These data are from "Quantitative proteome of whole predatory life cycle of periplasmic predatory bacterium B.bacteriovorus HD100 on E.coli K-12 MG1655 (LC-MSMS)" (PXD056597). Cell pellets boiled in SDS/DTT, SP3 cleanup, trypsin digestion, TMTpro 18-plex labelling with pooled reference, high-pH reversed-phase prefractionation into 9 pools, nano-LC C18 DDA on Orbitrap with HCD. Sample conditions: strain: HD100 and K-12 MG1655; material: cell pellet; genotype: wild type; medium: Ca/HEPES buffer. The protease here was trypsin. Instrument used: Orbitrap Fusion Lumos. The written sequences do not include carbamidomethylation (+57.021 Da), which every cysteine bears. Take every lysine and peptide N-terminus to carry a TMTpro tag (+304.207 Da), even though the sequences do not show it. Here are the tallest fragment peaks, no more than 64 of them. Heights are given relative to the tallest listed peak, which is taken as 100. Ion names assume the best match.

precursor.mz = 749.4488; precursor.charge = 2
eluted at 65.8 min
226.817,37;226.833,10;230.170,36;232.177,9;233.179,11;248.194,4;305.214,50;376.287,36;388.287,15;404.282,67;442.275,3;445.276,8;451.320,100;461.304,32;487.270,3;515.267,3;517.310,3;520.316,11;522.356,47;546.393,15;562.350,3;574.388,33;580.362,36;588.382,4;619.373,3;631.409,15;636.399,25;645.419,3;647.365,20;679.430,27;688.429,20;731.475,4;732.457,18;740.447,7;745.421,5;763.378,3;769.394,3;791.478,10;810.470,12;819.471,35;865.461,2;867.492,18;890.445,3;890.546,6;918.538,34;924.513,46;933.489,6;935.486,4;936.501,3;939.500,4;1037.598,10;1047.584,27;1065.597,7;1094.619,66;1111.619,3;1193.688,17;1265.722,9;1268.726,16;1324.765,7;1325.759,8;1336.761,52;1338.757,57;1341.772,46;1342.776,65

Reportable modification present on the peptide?
No, none to report.

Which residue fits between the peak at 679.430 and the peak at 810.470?
It works out to 131.040, which fits methionine (M) (residue mass 131.040).

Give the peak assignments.
451.320	y_1
580.362	y_2
679.430	y_3
810.470	y_4
867.492	y_5
924.513	y_6
1037.598	y_7
1094.619	y_8
404.282	b_1
461.304	b_2
574.388	b_3
631.409	b_4
688.429	b_5
819.471	b_6
918.538	b_7
1047.584	b_8
562.350	y_2-H2O
376.287	a_1
546.393	a_3
791.478	a_6
890.546	a_7
740.447	precursor-H2O 2+
305.214	tag ion

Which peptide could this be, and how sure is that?
VGLGGMVEK [99%]